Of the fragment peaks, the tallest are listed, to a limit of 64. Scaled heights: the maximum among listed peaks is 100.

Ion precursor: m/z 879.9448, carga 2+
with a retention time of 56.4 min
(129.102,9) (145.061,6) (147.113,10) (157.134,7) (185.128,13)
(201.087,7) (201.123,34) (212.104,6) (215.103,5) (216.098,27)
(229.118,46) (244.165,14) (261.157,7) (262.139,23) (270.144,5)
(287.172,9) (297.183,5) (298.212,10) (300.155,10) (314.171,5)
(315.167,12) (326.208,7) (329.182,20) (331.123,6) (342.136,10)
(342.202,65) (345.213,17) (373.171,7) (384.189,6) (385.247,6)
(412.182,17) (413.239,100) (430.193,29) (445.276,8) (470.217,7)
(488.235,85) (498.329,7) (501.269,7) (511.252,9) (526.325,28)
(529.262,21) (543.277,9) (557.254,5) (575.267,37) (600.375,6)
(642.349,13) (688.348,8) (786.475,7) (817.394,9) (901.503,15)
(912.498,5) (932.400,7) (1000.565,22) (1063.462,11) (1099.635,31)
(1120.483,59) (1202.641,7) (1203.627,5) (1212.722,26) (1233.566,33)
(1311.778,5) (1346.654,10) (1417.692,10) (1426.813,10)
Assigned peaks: no ion series assigned
Likeliest peptide: none found
Measured neutral mass: 1757.875 Da

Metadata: Digest: trypsin. Acquired on Q Exactive.